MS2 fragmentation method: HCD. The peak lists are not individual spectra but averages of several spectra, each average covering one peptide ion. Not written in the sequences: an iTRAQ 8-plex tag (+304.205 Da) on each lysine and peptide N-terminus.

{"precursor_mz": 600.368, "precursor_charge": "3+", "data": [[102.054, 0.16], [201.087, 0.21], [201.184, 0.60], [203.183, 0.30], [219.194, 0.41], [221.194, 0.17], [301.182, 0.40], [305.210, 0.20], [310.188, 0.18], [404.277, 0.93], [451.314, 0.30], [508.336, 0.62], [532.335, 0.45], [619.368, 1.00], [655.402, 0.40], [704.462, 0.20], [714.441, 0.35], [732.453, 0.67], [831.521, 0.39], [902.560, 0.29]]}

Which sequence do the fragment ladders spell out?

The precursor has m/z 600.368 and charge 3+, which gives a neutral mass of 1798.082 Da.

y ions read from the C-terminal end; the starting point is water plus a proton (19.018):
y1 451.314: +432.296 = K(+304.21)
y2 508.336: +57.022 = G
y3 655.402: +147.066 = F
Gap from the last y ion to MH+: 1143.69 = a gap of unknown composition

b series, N-terminal end first, starting from the mass of a proton (1.007):
b1 404.277: +403.270 = V with the terminal +304.21
b2 532.335: +128.058 = Q
b3 619.368: +87.033 = S
b4 732.453: +113.085 = L/I
b5 831.521: +99.068 = V
b6 902.560: +71.039 = A

b 902.560 plus y 655.402 differs from the neutral mass plus two protons by 242.13 = a gap that may be E + L/I (this step gives no order)

So far the sequence reads VQSLVA<242.13>FGK, with masses in place of the unread parts. Each L may be isoleucine.

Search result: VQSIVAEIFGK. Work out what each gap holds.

The gap of 242.13 is EI, calculated 242.127.
The whole peptide comes to 1798.081 Da, against 1798.082 measured.

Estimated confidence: 99%
Ion assignments: 619.368 (b3), 404.277 (b1), 732.453 (b4), 508.336 (y2), 532.335 (b2), 655.402 (y3), 831.521 (b5), 714.441 (b4-H2O), 451.314 (y1), 902.560 (b6), 201.087 (int(AE)), 704.462 (a4), 305.210 (tag ion), 102.054 (E immonium)